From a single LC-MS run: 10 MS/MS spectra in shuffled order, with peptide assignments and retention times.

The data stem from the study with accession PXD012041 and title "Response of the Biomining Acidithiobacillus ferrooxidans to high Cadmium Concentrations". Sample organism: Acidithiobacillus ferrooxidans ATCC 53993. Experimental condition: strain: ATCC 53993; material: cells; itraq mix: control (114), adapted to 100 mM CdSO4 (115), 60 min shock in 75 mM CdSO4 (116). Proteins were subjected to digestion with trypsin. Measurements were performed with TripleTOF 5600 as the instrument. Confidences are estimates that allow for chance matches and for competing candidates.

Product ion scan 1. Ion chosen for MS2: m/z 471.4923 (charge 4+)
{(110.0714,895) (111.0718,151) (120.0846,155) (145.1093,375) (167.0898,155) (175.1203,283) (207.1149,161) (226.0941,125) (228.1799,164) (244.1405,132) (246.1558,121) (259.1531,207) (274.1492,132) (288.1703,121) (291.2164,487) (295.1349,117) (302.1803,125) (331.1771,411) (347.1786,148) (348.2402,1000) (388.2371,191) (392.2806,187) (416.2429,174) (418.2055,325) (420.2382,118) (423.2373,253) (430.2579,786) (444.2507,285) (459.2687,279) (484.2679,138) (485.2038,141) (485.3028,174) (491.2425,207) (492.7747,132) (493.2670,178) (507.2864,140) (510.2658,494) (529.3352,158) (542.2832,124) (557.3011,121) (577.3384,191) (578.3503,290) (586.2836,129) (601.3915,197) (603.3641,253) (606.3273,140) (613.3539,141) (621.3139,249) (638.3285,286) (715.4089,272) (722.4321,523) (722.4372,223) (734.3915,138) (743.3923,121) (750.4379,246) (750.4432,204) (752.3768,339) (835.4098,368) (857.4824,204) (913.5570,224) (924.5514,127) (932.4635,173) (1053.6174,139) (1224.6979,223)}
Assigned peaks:
* 175.1203 = y1+ +R
* 423.2373 = y3+ +FT
* 510.2658 = y4+ +S
* 638.3285 = y5+ +Q
* 752.3768 = y6+ +N
* 331.1771 = b2+ +[iTRAQ4plex]-AD
* 603.3641 = b3+ +K[iTRAQ4plex]
* 750.4379 = b4+ +F
* 444.2507 = b5++ +H
* 492.7747 = b6++ +P
* 835.4098 = y7-CH4SO+
* 932.4635 = y8-CH4SO+
* 484.2679 = b6-NH3++
* 557.3011 = b7-H2O++
* 110.0714 = imm H
* 145.1093 = whole tag
Candidates, best first:
#1 [iTRAQ4plex]-ADK[iTRAQ4plex]FHPM[Oxidation]NQSFTR | 99%
RT (min): 43.7

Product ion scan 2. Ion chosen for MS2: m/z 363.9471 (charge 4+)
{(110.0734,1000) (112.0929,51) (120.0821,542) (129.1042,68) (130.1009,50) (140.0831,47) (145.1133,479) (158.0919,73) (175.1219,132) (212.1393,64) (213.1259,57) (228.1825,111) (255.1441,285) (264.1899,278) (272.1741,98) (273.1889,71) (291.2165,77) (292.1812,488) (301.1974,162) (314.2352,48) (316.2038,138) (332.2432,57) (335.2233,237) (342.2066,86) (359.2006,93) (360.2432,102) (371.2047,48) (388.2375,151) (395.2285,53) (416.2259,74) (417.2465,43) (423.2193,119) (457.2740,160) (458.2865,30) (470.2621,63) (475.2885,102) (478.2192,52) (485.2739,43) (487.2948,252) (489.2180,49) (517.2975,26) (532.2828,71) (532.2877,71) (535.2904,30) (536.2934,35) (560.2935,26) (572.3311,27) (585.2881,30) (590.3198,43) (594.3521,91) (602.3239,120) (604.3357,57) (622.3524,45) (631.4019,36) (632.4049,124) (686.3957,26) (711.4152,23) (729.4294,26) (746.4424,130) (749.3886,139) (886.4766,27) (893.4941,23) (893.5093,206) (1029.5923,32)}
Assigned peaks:
* 175.1219 = y1+ +R
* 272.1741 = y2+ +P
* 359.2006 = y3+ +S
* 631.4019 = y4+ +K[iTRAQ4plex]
* 316.2038 = y4++
* 746.4424 = y5+ +D
* 893.4941 = y6+ +F
* 292.1812 = b1+ +[iTRAQ4plex]-F
* 423.2193 = b2+ +M
* 158.0919 = y1-NH3+
* 255.1441 = y2-NH3+
* 395.2285 = a2+
* 532.2828 = a3+
* 110.0734 = imm H
* 120.0821 = imm F
Candidates, best first:
#1 [iTRAQ4plex]-FMHFDK[iTRAQ4plex]SPR | 99%
RT (min): 53.9

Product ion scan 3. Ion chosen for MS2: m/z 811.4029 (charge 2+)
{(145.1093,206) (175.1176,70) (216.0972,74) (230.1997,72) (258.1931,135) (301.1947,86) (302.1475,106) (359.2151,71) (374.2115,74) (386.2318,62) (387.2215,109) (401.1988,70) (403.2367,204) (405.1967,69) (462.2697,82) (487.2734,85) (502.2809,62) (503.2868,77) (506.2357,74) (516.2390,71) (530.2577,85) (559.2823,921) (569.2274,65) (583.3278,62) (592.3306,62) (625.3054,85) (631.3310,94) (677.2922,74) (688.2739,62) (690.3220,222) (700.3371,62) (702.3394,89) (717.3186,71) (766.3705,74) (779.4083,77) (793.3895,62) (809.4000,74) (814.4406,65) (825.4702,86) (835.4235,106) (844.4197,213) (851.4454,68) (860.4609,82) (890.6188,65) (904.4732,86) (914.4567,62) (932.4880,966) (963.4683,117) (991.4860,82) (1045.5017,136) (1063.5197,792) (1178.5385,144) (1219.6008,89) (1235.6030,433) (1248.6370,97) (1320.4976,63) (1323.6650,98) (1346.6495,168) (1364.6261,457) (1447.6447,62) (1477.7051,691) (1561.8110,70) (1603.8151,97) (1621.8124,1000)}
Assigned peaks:
* 175.1176 = y1+ +R
* 403.2367 = y3+ +VE
* 631.3310 = y5+ +VE
* 835.4235 = y7+ +GF
* 932.4880 = y8+ +P
* 1063.5197 = y9+ +M
* 1178.5385 = y10+ +D
* 1364.6261 = y12+ +EG
* 258.1931 = b1+ +[iTRAQ4plex]-L
* 559.2823 = b4+ +EGD
* 690.3220 = b5+ +M
* 991.4860 = b8+ +PGF
* 1219.6008 = b10+ +VE
* 914.4567 = y8-H2O+
* 1045.5017 = y9-H2O+
* 230.1997 = a1+
* 963.4683 = a8+
* 302.1475 = internal PGF
* 530.2577 = internal PGFVE
* 145.1093 = whole tag
Candidates, best first:
#1 [iTRAQ4plex]-LEGDMPGFVEVER | 99%
RT (min): 102.2

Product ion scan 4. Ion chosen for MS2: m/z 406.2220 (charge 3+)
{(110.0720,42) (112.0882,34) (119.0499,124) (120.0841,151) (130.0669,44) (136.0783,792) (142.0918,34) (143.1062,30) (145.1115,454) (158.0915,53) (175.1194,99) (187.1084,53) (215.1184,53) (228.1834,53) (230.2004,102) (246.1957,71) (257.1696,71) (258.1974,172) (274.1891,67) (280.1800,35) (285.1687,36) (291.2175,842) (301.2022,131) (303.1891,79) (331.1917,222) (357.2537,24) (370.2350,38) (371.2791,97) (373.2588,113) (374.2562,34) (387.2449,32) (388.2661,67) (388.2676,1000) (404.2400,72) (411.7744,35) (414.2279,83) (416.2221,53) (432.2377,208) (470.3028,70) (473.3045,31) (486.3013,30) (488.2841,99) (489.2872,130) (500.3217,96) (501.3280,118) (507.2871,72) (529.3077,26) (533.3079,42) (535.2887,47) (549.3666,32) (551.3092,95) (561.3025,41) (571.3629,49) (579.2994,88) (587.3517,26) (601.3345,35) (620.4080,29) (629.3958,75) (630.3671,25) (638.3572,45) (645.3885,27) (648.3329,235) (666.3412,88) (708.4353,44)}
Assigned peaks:
* 291.2175 = y1+ +K[iTRAQ4plex]
* 388.2676 = y2+ +P
* 638.3572 = y4+ +SY
* 331.1917 = b1+ +[iTRAQ4plex]-W
* 432.2377 = b2+ +T
* 579.2994 = b3+ +F
* 666.3412 = b4+ +S
* 274.1891 = y1-NH3+
* 414.2279 = b2-H2O+
* 561.3025 = b3-H2O+
* 648.3329 = b4-H2O+
* 303.1891 = a1+
* 404.2400 = a2+
* 551.3092 = a3+
* 136.0783 = imm Y
* 145.1115 = whole tag
Candidates, best first:
#1 [iTRAQ4plex]-WTFSYPK[iTRAQ4plex] | 99%
RT (min): 86.3

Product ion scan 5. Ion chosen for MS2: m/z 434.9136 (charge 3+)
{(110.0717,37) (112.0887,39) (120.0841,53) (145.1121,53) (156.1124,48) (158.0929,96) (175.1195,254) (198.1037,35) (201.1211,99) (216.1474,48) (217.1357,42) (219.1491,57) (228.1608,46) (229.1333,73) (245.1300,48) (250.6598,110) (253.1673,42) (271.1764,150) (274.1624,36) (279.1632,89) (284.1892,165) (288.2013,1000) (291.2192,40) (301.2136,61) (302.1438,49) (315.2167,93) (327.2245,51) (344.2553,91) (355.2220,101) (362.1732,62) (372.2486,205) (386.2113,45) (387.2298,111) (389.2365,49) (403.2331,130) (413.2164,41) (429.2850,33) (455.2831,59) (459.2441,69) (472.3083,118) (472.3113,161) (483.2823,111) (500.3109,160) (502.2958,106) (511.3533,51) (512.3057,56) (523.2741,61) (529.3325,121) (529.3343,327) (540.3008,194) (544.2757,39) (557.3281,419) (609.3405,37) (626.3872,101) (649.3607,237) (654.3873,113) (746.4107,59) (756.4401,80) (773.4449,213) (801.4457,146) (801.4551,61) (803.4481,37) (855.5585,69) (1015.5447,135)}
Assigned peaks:
* 175.1195 = y1+ +R
* 288.2013 = y2+ +L
* 403.2331 = y3+ +D
* 502.2958 = y4+ +V
* 649.3607 = y5+ +F
* 746.4107 = y6+ +P
* 803.4481 = y7+ +G
* 301.2136 = b1+ +[iTRAQ4plex]-R
* 372.2486 = b2+ +A
* 500.3109 = b3+ +Q
* 250.6598 = b3++
* 557.3281 = b4+ +G
* 279.1632 = b4++
* 654.3873 = b5+ +P
* 801.4457 = b6+ +F
* 1015.5447 = b8+ +VD
* 158.0929 = y1-NH3+
* 271.1764 = y2-NH3+
* 355.2220 = b2-NH3+
* 483.2823 = b3-NH3+
* 540.3008 = b4-NH3+
* 344.2553 = a2+
* 472.3113 = a3+
* 529.3343 = a4+
* 626.3872 = a5+
* 217.1357 = internal PF-CO
* 245.1300 = internal PF
* 362.1732 = internal FVD
* 112.0887 = imm R-NH3
Candidates, best first:
#1 [iTRAQ4plex]-RAQGPFVDLR | 99%
RT (min): 58.1

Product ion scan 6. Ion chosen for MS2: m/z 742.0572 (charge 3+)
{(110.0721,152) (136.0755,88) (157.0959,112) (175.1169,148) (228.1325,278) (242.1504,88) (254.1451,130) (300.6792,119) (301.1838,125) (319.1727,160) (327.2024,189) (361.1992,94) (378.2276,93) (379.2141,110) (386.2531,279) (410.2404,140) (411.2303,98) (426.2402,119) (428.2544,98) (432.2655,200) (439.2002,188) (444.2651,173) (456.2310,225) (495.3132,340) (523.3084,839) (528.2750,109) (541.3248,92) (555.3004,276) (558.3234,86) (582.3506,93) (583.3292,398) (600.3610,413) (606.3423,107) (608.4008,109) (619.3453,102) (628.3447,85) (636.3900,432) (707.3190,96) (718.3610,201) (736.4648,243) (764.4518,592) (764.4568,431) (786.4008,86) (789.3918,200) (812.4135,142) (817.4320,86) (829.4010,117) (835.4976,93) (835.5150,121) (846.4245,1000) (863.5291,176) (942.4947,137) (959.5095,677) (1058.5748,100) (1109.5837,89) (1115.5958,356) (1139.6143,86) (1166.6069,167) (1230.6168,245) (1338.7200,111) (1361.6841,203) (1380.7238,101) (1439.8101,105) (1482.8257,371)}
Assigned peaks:
* 175.1169 = y1+ +R
* 319.1727 = y3+ +GS
* 456.2310 = y4+ +H
* 555.3004 = y5+ +V
* 718.3610 = y6+ +Y
* 789.3918 = y7+ +A
* 846.4245 = y8+ +G
* 959.5095 = y9+ +I
* 1058.5748 = y10+ +V
* 1115.5958 = y11+ +G
* 1230.6168 = y12+ +D
* 1361.6841 = y13+ +M
* 386.2531 = b2+ +[iTRAQ4plex]-LQ
* 523.3084 = b3+ +H
* 636.3900 = b4+ +L
* 764.4518 = b5+ +Q
* 863.5291 = b6+ +V
* 432.2655 = b6++
* 1109.5837 = b8+ +MD
* 1166.6069 = b9+ +G
* 439.2002 = y4-NH3+
* 829.4010 = y8-NH3+
* 942.4947 = y9-NH3+
* 786.4008 = y15-NH3++
* 495.3132 = a3+
* 608.4008 = a4+
* 157.0959 = internal GV
* 228.1325 = internal QV
* 242.1504 = internal LQ
* 327.2024 = internal GVIG
* 110.0721 = imm H
* 136.0755 = imm Y
Candidates, best first:
#1 [iTRAQ4plex]-LQHLQVMDGVIGAYVHGSR | 99%
RT (min): 113.0

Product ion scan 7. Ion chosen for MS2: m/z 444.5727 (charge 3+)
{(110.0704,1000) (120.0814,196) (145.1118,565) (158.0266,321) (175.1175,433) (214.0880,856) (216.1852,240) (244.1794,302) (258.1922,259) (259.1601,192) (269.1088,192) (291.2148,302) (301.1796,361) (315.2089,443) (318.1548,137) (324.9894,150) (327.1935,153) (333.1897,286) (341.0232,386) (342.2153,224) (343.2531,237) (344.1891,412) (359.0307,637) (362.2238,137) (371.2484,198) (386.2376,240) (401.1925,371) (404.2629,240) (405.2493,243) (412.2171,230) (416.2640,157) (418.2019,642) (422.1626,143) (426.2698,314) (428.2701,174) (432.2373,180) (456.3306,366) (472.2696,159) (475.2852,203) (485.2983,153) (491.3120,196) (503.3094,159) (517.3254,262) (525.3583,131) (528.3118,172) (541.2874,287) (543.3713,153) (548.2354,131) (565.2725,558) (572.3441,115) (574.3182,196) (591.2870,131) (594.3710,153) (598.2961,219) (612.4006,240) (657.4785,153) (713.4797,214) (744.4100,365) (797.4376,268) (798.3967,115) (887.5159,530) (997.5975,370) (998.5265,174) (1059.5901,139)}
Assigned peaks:
* 175.1175 = y1+ +R
* 418.2019 = y4+ +GGE
* 565.2725 = y5+ +F
* 244.1794 = b1+ +[iTRAQ4plex]-V
* 456.3306 = b3+ +VL
* 543.3713 = b4+ +S
* 548.2354 = y5-NH3+
* 525.3583 = b4-H2O+
* 216.1852 = a1+
* 110.0704 = imm H
* 120.0814 = imm F
Candidates, best first:
#1 [iTRAQ4plex]-VVLSSHFGGER | 99%
RT (min): 57.1

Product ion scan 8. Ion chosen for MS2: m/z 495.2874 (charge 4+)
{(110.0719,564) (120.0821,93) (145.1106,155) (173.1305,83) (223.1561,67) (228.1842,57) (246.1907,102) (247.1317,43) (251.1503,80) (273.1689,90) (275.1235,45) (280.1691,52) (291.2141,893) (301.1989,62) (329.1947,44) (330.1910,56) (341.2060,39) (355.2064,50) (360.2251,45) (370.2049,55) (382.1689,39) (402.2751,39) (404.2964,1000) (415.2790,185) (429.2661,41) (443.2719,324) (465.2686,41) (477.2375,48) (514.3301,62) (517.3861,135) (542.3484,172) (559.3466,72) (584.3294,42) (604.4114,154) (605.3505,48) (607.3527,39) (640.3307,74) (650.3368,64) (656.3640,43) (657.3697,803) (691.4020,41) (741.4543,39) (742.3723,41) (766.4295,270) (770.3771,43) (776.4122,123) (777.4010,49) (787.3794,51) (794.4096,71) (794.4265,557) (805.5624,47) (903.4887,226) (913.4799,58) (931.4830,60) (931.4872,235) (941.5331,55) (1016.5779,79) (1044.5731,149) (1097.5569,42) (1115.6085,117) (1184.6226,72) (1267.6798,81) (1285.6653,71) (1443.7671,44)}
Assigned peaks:
* 291.2141 = y1+ +K[iTRAQ4plex]
* 404.2964 = y2+ +L
* 517.3861 = y3+ +I
* 604.4114 = y4+ +S
* 273.1689 = b1+ +[iTRAQ4plex]-Q
* 330.1910 = b2+ +G
* 443.2719 = b3+ +L
* 542.3484 = b4+ +V
* 657.3697 = b5+ +D
* 794.4265 = b6+ +H
* 931.4872 = b7+ +H
* 1044.5731 = b8+ +L
* 1115.6085 = b9+ +A
* 640.3307 = b5-NH3+
* 776.4122 = b6-H2O+
* 777.4010 = b6-NH3+
* 913.4799 = b7-H2O+
* 1184.6226 = b10-H2O+
* 1285.6653 = b11-H2O+
* 1443.7671 = b13-H2O+
* 415.2790 = a3+
* 766.4295 = a6+
* 903.4887 = a7+
* 1016.5779 = a8+
* 223.1561 = internal HL-CO
* 247.1317 = internal HH-CO
* 251.1503 = internal HL
* 275.1235 = internal HH
* 110.0719 = imm H
* 145.1106 = whole tag
Candidates, best first:
#1 [iTRAQ4plex]-QGLVDHHLASTASILK[iTRAQ4plex] | 99%
RT (min): 77.0

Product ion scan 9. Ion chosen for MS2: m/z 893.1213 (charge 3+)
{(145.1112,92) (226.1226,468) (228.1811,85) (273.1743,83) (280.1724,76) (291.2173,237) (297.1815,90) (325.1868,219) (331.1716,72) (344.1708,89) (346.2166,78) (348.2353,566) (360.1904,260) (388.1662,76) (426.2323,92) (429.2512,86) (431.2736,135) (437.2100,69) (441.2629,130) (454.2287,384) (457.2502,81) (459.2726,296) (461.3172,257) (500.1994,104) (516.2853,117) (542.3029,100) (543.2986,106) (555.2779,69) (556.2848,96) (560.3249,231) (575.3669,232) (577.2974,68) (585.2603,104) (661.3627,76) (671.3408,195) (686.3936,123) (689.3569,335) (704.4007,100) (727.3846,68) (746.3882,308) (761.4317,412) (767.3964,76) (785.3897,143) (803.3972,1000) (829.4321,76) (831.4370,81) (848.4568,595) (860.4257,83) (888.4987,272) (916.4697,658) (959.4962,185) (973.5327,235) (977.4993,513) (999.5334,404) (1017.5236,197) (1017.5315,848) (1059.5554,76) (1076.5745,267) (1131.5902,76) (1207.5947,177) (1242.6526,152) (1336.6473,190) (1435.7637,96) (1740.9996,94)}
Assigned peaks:
* 291.2173 = y1+ +K[iTRAQ4plex]
* 348.2353 = y2+ +G
* 461.3172 = y3+ +I
* 575.3669 = y4+ +N
* 704.4007 = y5+ +E
* 761.4317 = y6+ +G
* 848.4568 = y7+ +S
* 977.4993 = y8+ +E
* 1076.5745 = y9+ +V
* 1207.5947 = y10+ +M
* 1336.6473 = y11+ +E
* 459.2726 = b3+ +[iTRAQ4plex]-QSV
* 560.3249 = b4+ +T
* 689.3569 = b5+ +E
* 746.3882 = b6+ +G
* 803.3972 = b7+ +G
* 916.4697 = b8+ +I
* 1017.5315 = b9+ +T
* 1242.6526 = b11+ +PQ
* 686.3936 = y5-H2O+
* 831.4370 = y7-NH3+
* 959.4962 = y8-H2O+
* 1059.5554 = y9-NH3+
* 441.2629 = b3-H2O+
* 542.3029 = b4-H2O+
* 543.2986 = b4-NH3+
* 671.3408 = b5-H2O+
* 785.3897 = b7-H2O+
* 999.5334 = b9-H2O+
* 431.2736 = a3+
* 661.3627 = a5+
* 325.1868 = internal PQV
* 426.2323 = internal TPQV
* 454.2287 = internal PQVE
Candidates, best first:
#1 [iTRAQ4plex]-QSVTEGGITPQVEMVESGENIGK[iTRAQ4plex] | 99%
RT (min): 100.2

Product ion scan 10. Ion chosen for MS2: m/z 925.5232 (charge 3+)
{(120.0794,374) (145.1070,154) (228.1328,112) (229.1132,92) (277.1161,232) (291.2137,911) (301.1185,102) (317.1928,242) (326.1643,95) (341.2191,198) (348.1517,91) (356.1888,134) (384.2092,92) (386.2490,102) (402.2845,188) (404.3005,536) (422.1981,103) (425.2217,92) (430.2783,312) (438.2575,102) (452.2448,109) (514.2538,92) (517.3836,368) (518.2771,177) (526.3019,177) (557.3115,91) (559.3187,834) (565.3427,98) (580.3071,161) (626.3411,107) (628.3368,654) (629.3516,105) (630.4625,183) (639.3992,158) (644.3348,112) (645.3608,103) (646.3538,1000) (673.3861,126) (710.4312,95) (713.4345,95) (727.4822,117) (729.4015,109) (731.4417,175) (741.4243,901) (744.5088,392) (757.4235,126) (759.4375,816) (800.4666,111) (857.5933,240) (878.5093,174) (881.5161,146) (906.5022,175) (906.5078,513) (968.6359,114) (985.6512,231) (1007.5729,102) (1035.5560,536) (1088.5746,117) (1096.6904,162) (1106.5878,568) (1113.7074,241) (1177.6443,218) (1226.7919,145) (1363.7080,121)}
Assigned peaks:
* 291.2137 = y1+ +K[iTRAQ4plex]
* 404.3005 = y2+ +I
* 517.3836 = y3+ +L
* 630.4625 = y4+ +L
* 744.5088 = y5+ +N
* 857.5933 = y6+ +L
* 985.6512 = y7+ +Q
* 1113.7074 = y8+ +Q
* 1226.7919 = y9+ +L
* 317.1928 = b2+ +[iTRAQ4plex]-AT
* 430.2783 = b3+ +L
* 559.3187 = b4+ +E
* 646.3538 = b5+ +S
* 759.4375 = b6+ +L
* 906.5078 = b7+ +F
* 1035.5560 = b8+ +E
* 1106.5878 = b9+ +A
* 1177.6443 = b10+ +A
* 1363.7080 = b12+ +AD
* 727.4822 = y5-NH3+
* 968.6359 = y7-NH3+
* 1096.6904 = y8-NH3+
* 628.3368 = b5-H2O+
* 741.4243 = b6-H2O+
* 1088.5746 = b9-H2O+
* 402.2845 = a3+
* 731.4417 = a6+
* 878.5093 = a7+
* 228.1328 = internal LN
* 277.1161 = internal FE
* 341.2191 = internal LNL
* 120.0794 = imm F
Candidates, best first:
#1 [iTRAQ4plex]-ATLESLFEAAADGQLQQLNLLIK[iTRAQ4plex] | 99%
RT (min): 189.7